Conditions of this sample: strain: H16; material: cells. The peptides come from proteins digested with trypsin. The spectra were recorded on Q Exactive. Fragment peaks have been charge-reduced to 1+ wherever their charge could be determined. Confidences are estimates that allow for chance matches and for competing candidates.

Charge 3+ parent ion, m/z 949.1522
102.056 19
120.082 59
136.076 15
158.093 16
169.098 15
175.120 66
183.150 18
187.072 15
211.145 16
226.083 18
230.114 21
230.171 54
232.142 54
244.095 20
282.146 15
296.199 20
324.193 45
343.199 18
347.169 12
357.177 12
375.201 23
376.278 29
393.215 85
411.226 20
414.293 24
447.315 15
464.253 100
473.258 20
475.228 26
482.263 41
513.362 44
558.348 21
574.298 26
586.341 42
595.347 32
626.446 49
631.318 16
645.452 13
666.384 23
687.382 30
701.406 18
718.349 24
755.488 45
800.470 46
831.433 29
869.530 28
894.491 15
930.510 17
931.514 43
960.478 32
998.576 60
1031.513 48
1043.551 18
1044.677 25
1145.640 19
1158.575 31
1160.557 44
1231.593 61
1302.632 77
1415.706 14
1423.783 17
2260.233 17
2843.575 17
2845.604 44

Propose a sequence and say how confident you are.
[+229.1629]-IAVIENEFGEENIDNEILVQDGR
Reliability: very high, 99%

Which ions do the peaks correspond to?
175.120  y1
998.576  b7
120.082  imm(F)
232.142  y2
230.171  whole tag
626.446  b4
800.470  y7
755.488  b5
513.362  b3
1158.575  y10
687.382  y6
869.530  b6
475.228  y4
574.298  y5
414.293  b2
1145.640  b8
102.056  imm(E)
1043.551  y9
158.093  y1-NH3
347.169  y3
357.177  int IEN

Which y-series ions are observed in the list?
y1, y2, y3, y4, y5, y6, y7, y9 and y10.